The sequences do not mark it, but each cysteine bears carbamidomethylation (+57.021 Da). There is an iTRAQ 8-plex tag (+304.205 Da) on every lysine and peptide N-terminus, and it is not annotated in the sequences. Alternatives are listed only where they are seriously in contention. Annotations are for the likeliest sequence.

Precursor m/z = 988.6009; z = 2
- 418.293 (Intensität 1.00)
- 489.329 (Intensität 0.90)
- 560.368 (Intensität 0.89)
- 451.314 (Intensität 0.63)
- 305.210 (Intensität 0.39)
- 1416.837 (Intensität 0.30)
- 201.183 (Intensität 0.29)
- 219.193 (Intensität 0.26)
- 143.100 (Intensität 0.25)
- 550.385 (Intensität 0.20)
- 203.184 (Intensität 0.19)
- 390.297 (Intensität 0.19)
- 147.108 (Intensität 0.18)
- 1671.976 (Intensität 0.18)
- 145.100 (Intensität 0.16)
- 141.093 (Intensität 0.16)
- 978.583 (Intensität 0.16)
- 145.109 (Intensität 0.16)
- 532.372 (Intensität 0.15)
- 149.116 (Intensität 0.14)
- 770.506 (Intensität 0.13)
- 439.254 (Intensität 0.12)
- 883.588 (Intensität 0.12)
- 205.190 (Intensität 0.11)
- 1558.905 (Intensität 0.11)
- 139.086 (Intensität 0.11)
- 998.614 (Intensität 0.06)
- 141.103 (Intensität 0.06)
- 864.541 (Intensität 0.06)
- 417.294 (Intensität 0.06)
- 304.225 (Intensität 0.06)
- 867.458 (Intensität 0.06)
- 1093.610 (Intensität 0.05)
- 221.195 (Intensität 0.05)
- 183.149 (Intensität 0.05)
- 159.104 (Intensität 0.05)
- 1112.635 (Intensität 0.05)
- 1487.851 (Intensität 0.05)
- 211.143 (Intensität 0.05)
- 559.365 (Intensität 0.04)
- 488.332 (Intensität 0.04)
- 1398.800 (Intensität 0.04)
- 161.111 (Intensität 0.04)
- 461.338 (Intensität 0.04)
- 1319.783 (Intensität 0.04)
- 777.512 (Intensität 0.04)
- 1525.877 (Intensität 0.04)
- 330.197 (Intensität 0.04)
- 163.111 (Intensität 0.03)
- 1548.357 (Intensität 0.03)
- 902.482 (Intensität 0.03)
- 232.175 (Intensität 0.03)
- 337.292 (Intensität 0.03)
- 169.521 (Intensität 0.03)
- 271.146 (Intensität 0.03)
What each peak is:
451.314,y1
550.385,y2
777.512,y4
864.541,y5
978.583,y6
1093.610,y7
1319.783,y9
1416.837,y10
1487.851,y11
1558.905,y12
418.293,b1
489.329,b2
560.368,b3
770.506,b5
883.588,b6
998.614,b7
1525.877,b12
1398.800,y10-18
390.297,a1
461.338,a2
532.372,a3
183.149,internal PL-28
211.143,internal PL
439.254,internal PLID
305.210,whole tag
Proposed sequence: IAAPLIDNSNLVK [99%]
Mods: only the fixed ones
Chemical formula: C75[13C]14H154N22[15N]2O25
Intensity explained: 66%
Backbone bonds with an ion: 11 of 12
Precursor neutral mass: 1975.187 Da
Order not fixed by the main ion series: N10-L11

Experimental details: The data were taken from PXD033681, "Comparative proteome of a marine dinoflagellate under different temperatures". organism=Prorocentrum donghaiense. Sample details: material: cells; medium: K medium in filtered seawater (30 psu); itraq mix: 19, 22, 25 and 28 °C, two biological replicates each. The enzyme used for digestion was trypsin. Data were collected with HCD fragmentation on Q Exactive.